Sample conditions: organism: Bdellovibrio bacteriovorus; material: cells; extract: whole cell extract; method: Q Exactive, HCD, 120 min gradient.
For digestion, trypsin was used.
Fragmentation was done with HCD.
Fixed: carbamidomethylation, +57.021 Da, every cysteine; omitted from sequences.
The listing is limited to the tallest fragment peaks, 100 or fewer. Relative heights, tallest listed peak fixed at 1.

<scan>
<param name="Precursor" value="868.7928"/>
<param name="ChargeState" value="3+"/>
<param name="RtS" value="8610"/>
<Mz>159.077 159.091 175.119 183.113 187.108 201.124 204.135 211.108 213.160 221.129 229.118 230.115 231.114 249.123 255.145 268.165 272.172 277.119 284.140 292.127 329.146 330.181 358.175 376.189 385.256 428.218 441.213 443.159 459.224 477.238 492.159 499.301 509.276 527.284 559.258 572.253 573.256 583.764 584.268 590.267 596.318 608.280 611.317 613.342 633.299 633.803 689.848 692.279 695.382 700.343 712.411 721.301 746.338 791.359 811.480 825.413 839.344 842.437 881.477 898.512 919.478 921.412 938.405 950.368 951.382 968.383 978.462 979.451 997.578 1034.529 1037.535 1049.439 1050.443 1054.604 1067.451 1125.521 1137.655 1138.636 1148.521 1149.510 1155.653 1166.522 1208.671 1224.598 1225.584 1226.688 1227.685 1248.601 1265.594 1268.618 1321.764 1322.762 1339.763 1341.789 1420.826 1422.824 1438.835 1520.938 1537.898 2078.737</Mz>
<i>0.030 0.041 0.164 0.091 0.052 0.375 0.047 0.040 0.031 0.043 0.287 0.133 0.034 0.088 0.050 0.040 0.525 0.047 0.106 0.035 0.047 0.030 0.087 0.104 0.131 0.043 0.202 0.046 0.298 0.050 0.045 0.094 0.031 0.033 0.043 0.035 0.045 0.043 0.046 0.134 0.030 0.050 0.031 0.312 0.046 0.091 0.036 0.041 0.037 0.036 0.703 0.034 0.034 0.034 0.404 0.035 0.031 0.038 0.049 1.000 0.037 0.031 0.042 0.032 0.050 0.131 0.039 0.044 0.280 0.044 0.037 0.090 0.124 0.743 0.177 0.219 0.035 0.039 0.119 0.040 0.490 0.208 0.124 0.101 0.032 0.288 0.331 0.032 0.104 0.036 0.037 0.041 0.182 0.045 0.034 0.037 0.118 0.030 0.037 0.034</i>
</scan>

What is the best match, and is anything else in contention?
EVFTMMNDVVVLATGVSVVNNIPR
Confidence in the match: 99%
Competing matches: -

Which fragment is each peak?
175.119 = y1+; 272.172 = y2+; 385.256 = y3+; 499.301 = y4+; 613.342 = y5+; 712.411 = y6+; 811.480 = y7+; 898.512 = y8+; 997.578 = y9+; 1054.604 = y10+; 1155.653 = y11+; 1226.688 = y12+; 1339.763 = y13+; 1438.835 = y14+; 1537.898 = y15+; 229.118 = b2+; 376.189 = b3+; 477.238 = b4+; 608.280 = b5+; 968.383 = b8+; 1067.451 = b9+; 1166.522 = b10+; 1265.594 = b11+; 255.145 = y2-NH3+; 596.318 = y5-NH3+; 695.382 = y6-NH3+; 881.477 = y8-NH3+; 1137.655 = y11-H2O+; 1138.636 = y11-NH3+; 1208.671 = y12-H2O+; 1321.764 = y13-H2O+; 1322.762 = y13-NH3+; 1420.826 = y14-H2O+; 211.108 = b2-H2O+; 358.175 = b3-H2O+; 459.224 = b4-H2O+; 590.267 = b5-H2O+; 721.301 = b6-H2O+; 950.368 = b8-H2O+; 1049.439 = b9-H2O+; 1050.443 = b9-NH3+; 1148.521 = b10-H2O+; 1149.510 = b10-NH3+; 201.124 = a2+; 159.077 = int TG; 187.108 = int VS; 213.160 = int VL; 221.129 = int FT-CO; 230.115 = int ATG; 231.114 = int FT-H2O; 249.123 = int FT; 329.146 = int NDV; 492.159 = int MMND; 1227.685 = y12+ isotope

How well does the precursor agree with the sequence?
Theory gives m/z 868.7890; the error is then +4.4 ppm.

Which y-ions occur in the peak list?
y1, y2, y3, y4, y5, y6, y7, y8, y9, y10, y11, y12, y13, y14 and y15.

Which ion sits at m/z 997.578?
m/z 997.578 corresponds to y9+, i.e. the last 9 residues (VSVVNNIPR), charge 1+.

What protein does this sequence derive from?
Pilus assembling protein (cpab, Q68VE1, Bdellovibrio bacteriovorus), residues 173 to 196; number of other genes with the same peptide: 1.